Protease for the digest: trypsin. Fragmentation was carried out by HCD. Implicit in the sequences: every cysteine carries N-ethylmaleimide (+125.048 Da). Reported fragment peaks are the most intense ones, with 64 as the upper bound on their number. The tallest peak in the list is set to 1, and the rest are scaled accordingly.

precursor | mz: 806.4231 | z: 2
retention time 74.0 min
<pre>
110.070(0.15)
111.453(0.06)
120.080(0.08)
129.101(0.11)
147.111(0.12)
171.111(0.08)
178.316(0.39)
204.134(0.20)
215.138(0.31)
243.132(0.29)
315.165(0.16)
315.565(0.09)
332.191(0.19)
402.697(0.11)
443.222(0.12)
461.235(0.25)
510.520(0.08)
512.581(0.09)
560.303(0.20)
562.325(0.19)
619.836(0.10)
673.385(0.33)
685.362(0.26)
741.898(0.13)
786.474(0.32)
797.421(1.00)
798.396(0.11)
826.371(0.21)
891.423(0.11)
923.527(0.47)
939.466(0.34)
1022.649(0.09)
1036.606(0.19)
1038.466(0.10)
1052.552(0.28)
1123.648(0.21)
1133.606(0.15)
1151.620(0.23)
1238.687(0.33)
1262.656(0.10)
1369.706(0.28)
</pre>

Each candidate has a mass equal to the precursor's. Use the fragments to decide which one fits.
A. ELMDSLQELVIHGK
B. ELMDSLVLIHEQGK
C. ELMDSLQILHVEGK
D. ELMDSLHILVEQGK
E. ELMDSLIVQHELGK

Selected: D, ELMDSLHILVEQGK.

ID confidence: 0.99
Fragment matches: 110.070 is H immonium, 129.101 is y1-H2O, 147.111 is y1, 204.134 is y2, 215.138 is a2, 243.132 is b2, 315.165 is y3-NH3, 332.191 is y3, 443.222 is y4-H2O, 461.235 is y4, 560.303 is y5, 562.325 is y10(2+), 619.836 is y11(2+), 673.385 is y6, 685.362 is y12(2+), 741.898 is y13(2+), 786.474 is y7, 797.421 is parent-H2O(2+), 826.371 is b7, 923.527 is y8, 939.466 is b8, 1036.606 is y9, 1052.552 is b9, 1123.648 is y10, 1133.606 is b10-H2O, 1151.620 is b10, 1238.687 is y11, 1262.656 is b11-H2O, 1369.706 is y12